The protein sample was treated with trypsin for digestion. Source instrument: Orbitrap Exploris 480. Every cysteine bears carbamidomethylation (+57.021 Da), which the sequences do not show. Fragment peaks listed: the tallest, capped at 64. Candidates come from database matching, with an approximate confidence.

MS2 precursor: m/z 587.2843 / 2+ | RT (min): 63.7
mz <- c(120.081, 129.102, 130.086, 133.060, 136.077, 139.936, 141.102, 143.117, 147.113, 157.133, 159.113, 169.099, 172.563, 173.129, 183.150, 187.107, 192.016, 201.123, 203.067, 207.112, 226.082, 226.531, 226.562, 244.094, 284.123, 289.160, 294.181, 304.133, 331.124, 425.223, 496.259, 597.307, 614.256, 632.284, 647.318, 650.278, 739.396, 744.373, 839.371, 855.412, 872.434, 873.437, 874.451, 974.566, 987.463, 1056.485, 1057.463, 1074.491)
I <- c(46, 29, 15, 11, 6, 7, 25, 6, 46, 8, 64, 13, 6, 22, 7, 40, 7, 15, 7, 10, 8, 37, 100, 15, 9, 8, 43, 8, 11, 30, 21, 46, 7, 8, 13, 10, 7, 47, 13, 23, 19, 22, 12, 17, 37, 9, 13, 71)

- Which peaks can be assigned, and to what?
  [(147.113, "y1"), (294.181, "y2"), (425.223, "y3"), (496.259, "y4"), (597.307, "y5"), (744.373, "y6"), (872.434, "y7"), (987.463, "y8"), (1074.491, "y9"), (187.107, "b2"), (129.102, "y1-H2O"), (130.086, "y1-NH3"), (855.412, "y7-NH3"), (1056.485, "y9-H2O"), (1057.463, "y9-NH3"), (169.099, "b2-H2O"), (284.123, "b3-H2O"), (159.113, "a2"), (203.067, "int. SD"), (244.094, "int. DQ"), (304.133, "int. TAM"), (331.124, "int. SDQ"), (120.081, "imm(F)")]

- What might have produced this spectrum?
  VSDQFTAMFK (confidence 0.99)

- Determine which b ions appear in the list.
  b2.